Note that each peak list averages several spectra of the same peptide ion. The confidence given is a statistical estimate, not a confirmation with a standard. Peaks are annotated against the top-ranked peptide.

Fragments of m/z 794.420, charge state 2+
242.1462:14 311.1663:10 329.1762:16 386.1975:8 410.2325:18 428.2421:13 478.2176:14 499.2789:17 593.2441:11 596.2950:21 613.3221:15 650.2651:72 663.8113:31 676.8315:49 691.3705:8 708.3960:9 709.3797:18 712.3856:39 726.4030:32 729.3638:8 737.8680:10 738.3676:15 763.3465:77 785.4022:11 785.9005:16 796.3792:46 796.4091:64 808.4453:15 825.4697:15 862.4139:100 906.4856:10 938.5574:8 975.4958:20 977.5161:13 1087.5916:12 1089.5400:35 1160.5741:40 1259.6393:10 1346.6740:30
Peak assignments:
  242.1462 b2+
  311.1663 b3-H2O+
  329.1762 b3+
  386.1975 QSVA internal
  410.2325 b4-H2O+
  428.2421 b4+
  478.2176 y4+
  499.2789 b5+
  593.2441 y5+
  596.2950 b6-NH3+
  613.3221 b6+
  650.2651 y6+
  708.3960 b7-H2O+
  709.3797 b7-NH3+
  726.4030 b7+
  737.8680 y14++
  738.3676 y14++ isotope
  763.3465 y7+
  785.4022 precursor-H2O++
  785.9005 precursor-NH3++
  808.4453 b8-NH3+
  825.4697 b8+
  862.4139 y8+
  938.5574 b9+
  975.4958 y9+
  1089.5400 y10+
  1160.5741 y11+
  1259.6393 y12+
  1346.6740 y13+
Candidate sequences:
#1 IQSVANIVLGDSSER (99%)
Molecular formula: C66H114N20O25; Share of listed intensity explained: 71%; Bonds covered: 11 of 14

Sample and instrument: The biological source of the sample is Zea mays. How were the ions fragmented? By CID.